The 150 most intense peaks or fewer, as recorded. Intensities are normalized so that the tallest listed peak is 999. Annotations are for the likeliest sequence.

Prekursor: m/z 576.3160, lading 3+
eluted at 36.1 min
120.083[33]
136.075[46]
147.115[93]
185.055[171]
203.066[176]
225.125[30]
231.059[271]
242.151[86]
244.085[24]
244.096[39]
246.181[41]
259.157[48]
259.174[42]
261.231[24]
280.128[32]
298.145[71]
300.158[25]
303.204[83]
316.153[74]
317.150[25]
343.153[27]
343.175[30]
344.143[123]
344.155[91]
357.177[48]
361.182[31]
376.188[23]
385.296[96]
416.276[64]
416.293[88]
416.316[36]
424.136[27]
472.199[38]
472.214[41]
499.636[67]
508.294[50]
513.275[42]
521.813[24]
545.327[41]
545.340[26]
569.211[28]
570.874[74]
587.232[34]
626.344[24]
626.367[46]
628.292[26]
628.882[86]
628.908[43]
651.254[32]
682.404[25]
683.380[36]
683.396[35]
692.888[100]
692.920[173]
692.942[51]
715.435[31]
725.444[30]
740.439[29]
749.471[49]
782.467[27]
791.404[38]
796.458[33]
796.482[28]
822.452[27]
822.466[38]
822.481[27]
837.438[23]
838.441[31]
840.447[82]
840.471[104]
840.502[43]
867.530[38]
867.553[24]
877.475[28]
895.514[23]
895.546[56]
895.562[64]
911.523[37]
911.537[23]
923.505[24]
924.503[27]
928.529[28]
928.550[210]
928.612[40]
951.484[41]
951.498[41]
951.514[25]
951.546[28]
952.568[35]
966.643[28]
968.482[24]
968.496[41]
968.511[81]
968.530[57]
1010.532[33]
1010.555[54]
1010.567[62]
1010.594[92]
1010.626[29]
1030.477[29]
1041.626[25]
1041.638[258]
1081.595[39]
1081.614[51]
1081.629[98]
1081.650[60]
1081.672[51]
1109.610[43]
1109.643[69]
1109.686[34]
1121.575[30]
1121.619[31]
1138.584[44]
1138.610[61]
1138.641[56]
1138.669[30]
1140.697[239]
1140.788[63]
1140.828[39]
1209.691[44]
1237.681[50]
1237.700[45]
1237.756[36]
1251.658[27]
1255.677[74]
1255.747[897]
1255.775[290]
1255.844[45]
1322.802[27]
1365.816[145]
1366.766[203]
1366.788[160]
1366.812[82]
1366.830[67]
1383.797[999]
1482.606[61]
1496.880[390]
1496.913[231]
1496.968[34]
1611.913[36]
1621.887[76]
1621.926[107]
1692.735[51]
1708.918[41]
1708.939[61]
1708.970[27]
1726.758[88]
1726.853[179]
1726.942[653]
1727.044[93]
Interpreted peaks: 147.115: y1, 246.181: y2, 303.204: y3, 416.293: y4, 545.327: y5, 715.435: y7, 928.550: y9, 1041.638: y10, 1140.697: y11, 570.874: y11 2+, 1255.747: y12, 1383.797: y13, 1496.880: y14, 499.636: y14 3+, 1611.913: y15, 231.059: b2, 344.143: b3, 472.199: b4, 587.232: b5, 626.367: y6-H2O, 911.523: y9-NH3, 1237.700: y12-H2O, 1365.816: y13-H2O, 1366.766: y13-NH3, 683.396: y13-H2O 2+, 740.439: y14-NH3 2+, 569.211: b5-H2O, 203.066: a2, 316.153: a3, 1726.942: precursor, 242.151: internal LQ, 244.096: internal QD, 300.158: internal AVE, 357.177: internal DLQ, 1366.812: y13-H2O iso1
Putative peptide: DDLQDVIGRAVEIGVK
How sure: 0.99
Not ruled out: n/a
Modified residues: none; Theoretical neutral mass: 1725.9261 Da; Precursor mass error: +0.0 ppm; Bond coverage: 13 of 15; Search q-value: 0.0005; Order taken from the database: G8-R9, A10-V11

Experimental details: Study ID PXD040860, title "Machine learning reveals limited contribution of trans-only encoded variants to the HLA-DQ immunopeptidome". Sample source (organism): Homo sapiens. Recorded for this sample: run type: fraction series; strain: IHW09090; material: HLA-homozygous B lymphoblastoid cells; medium: RPMI with 15% fetal bovine serum and sodium pyruvate; extract: HLA-DQ-bound peptides (SPVL3 antibody affinity eluate); fraction: RP-HPLC fraction 25. The peptides under study were measured in the absence of a protease digestion step. Spectra from TripleTOF 5600.